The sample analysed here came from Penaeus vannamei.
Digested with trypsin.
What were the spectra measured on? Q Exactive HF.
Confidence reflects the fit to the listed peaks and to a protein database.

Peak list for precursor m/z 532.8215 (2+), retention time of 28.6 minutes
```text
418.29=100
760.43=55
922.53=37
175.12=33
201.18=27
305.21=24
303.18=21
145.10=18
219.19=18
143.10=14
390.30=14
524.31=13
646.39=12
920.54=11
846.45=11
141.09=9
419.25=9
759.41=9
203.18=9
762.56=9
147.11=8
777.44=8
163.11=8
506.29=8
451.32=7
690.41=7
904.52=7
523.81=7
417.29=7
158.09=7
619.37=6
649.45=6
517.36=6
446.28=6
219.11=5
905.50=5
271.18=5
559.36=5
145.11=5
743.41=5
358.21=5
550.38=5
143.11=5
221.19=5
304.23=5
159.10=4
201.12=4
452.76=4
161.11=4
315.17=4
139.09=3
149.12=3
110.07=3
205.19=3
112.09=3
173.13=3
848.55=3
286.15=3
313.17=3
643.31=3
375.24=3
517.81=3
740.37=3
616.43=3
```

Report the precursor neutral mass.
Result 1063.628 Da; calc: (m/z − 1.00728) × 2.

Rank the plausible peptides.
[iTRAQ8plex]-NSLASLR (confidence 95%)

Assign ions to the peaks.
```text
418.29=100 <unknown>
760.43=55 <unknown>
922.53=37 <unknown>
175.12=33 <y1>
201.18=27 <unknown>
305.21=24 <unknown>
303.18=21 <unknown>
145.10=18 <unknown>
219.19=18 <unknown>
143.10=14 <unknown>
390.30=14 <unknown>
524.31=13 <precursor-NH3++>
646.39=12 <y6>
920.54=11 <unknown>
846.45=11 <unknown>
141.09=9 <unknown>
419.25=9 <unknown>
759.41=9 <unknown>
203.18=9 <unknown>
762.56=9 <unknown>
147.11=8 <unknown>
777.44=8 <b5>
163.11=8 <unknown>
506.29=8 <b2>
451.32=7 <unknown>
690.41=7 <b4>
904.52=7 <unknown>
523.81=7 <precursor-H2O++>
417.29=7 <unknown>
158.09=7 <y1-NH3>
619.37=6 <b3>
649.45=6 <unknown>
517.36=6 <unknown>
446.28=6 <y4>
219.11=5 <unknown>
905.50=5 <unknown>
271.18=5 <y2-NH3>
559.36=5 <y5>
145.11=5 <unknown>
743.41=5 <unknown>
358.21=5 <y3-NH3>
550.38=5 <unknown>
143.11=5 <unknown>
221.19=5 <unknown>
304.23=5 <unknown>
159.10=4 <unknown>
201.12=4 <unknown>
452.76=4 <unknown>
161.11=4 <unknown>
315.17=4 <unknown>
139.09=3 <unknown>
149.12=3 <unknown>
110.07=3 <unknown>
205.19=3 <unknown>
112.09=3 <Imm-R-NH3>
173.13=3 <unknown>
848.55=3 <unknown>
286.15=3 <unknown>
313.17=3 <unknown>
643.31=3 <unknown>
375.24=3 <y3>
517.81=3 <unknown>
740.37=3 <unknown>
616.43=3 <unknown>
```

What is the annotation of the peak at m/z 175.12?
mz=175.12; ion=y1; description=the last residue (R), charge 1+

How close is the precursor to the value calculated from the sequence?
The calculated m/z is 532.8219, so the error is -0.8 ppm.

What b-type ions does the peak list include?
b2, b3, b4 and b5.